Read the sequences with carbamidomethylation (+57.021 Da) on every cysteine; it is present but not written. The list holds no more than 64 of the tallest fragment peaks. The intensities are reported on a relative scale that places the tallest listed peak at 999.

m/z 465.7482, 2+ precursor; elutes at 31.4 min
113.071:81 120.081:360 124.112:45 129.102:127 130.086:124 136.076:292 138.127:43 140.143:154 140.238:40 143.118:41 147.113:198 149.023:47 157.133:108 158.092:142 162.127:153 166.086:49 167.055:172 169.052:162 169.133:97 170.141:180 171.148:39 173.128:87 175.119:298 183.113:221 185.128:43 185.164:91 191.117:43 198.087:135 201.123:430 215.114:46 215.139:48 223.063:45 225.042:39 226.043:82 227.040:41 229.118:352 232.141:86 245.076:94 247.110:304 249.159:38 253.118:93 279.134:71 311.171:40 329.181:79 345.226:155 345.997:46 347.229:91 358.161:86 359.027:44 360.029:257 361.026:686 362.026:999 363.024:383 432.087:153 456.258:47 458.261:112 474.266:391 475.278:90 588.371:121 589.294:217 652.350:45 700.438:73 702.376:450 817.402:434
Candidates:
- IDLDELGR [99%]
PTMs: none
Elemental formula: C39H67N11O15
Theoretical neutral mass: 929.4818 Da
Share of listed intensity explained: 30%
Cleavages seen: 7 of 7
Precursor neutral mass: 929.482 Da
Residues whose order the peaks leave open: none
Interpreted peaks: 158.092: y1-NH3 | 175.119: y1 | 201.123: a2 | 215.114: y2-NH3 | 229.118: b2 | 232.141: y2 | 345.226: y3 | 358.161: int LDE | 456.258: y4-H2O | 474.266: y4 | 589.294: y5 | 702.376: y6 | 817.402: y7

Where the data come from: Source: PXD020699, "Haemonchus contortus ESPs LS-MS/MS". Sampled organism(s): Haemonchus contortus. The study looks for Haemonchus contortus excretory-secretory proteins that bind goat TGF-β1, a cytokine regulating immunity in nematode infection. ESPs were incubated with recombinant goat TGF-β1 and co-immunoprecipitated with anti-TGF-β1 antibody, with normal mouse IgG as negative control, and precipitates were identified by shotgun LC-MS/MS. Sample details: material: excretory-secretory products. Enzyme: trypsin. These are HCD spectra acquired on Q Exactive.